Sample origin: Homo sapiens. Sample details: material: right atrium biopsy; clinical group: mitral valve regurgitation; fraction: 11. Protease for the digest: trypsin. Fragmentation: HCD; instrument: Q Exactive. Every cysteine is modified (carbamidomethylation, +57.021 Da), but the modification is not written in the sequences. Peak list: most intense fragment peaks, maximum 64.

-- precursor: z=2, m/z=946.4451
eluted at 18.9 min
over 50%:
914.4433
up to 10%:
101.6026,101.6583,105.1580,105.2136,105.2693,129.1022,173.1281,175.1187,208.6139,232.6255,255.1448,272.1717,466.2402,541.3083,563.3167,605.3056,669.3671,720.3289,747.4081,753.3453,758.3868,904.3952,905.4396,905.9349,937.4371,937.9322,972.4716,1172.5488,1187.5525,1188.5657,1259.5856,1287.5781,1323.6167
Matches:
- RLAAQESSEAEDM[Oxidation]SVPR: probable
Elemental formula: C75H126N24O31S; Theoretical neutral mass: 1890.8742 Da; Error: +0.8 ppm; Bonds covered: 6 of 16; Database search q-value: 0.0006; Protein: WASH complex subunit 2C (WASHC2C, Q9Y4E1); Protein positions: 1047-1063; Species: Homo sapiens; Neutral mass: 1890.876 Da; Order not fixed by the main ion series: R1-E6, S7-E9, A10-E11, M13-V15
Assigned peaks: 175.12 y1, 272.17 y2, 605.31 y5, 720.33 y6, 669.37 b6, 972.47 b9, 1172.55 b11, 1287.58 b12, 255.14 y2-NH3, 541.31 y5-CH4SO, 1259.59 a12, 914.44 prec-CH4SO²⁺, 937.44 prec-H2O²⁺, 937.93 prec-NH3²⁺